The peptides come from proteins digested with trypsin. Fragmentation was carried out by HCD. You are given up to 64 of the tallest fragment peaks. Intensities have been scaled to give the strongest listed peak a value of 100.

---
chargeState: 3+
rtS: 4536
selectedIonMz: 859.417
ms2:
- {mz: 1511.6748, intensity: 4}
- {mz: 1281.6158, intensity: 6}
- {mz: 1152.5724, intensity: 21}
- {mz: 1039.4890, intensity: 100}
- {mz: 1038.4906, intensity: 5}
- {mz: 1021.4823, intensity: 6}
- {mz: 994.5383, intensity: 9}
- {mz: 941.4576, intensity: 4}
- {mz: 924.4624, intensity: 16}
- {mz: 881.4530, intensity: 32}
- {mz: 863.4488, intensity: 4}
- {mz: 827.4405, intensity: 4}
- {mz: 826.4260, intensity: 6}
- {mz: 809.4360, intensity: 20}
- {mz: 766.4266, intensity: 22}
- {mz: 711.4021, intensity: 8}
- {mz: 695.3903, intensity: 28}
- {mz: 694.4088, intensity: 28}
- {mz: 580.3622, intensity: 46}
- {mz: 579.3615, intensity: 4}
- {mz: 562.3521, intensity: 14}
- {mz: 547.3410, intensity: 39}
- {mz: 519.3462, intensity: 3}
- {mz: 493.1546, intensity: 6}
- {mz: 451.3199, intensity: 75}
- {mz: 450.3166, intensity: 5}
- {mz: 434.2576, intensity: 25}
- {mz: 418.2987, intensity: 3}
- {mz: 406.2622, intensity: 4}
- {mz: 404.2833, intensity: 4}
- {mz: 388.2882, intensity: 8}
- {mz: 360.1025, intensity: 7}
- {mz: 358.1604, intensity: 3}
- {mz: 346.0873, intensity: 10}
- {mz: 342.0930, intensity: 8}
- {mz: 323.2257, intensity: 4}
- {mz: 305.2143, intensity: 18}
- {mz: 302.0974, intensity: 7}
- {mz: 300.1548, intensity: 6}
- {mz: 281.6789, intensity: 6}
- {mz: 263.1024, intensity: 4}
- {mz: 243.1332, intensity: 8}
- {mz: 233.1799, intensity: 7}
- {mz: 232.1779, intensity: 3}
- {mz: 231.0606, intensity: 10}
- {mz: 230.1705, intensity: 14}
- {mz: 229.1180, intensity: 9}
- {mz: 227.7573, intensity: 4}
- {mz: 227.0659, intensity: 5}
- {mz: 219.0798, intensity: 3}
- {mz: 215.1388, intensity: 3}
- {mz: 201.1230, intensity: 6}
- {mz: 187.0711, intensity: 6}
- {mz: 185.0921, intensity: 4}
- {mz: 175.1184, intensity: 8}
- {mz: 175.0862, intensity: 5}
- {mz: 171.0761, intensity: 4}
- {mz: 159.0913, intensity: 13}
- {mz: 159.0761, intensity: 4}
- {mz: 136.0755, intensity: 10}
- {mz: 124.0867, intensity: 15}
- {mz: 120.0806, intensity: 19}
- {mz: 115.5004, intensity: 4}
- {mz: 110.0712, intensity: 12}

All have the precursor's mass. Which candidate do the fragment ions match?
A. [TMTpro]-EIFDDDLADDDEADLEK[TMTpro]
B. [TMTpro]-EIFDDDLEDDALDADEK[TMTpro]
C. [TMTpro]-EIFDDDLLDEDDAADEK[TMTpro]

Candidate B, [TMTpro]-EIFDDDLEDDALDADEK[TMTpro]. Per candidate, the matched b and y ions number 9 for A, 15 for B and 11 for C.

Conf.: 99%
Fragment ions: 120.08 = immonium F, 159.08 = internal-DA-CO, 187.07 = internal-DA, 201.12 = internal-DL-CO, 215.14 = internal-LE-CO, 229.12 = internal-DL, 231.06 = internal-DD, 243.13 = internal-LE, 263.10 = internal-FD, 281.68 = y2-H2O++, 300.15 = internal-DAL, 302.10 = internal-DDA, 305.21 = whole tag, 342.09 = internal-EDD-H2O, 346.09 = internal-DDD, 358.16 = internal-DLE, 360.10 = internal-EDD, 406.26 = a1, 434.26 = b1, 451.32 = y1, 493.15 = internal-FDDD, 519.35 = a2, 547.34 = b2, 562.35 = y2-H2O, 580.36 = y2, 694.41 = b3, 695.39 = y3, 766.43 = y4, 809.44 = b4, 863.45 = y5-H2O, 881.45 = y5, 924.46 = b5, 994.54 = y6, 1021.48 = b6-H2O, 1039.49 = b6, 1152.57 = b7, 1281.62 = b8, 1511.67 = b10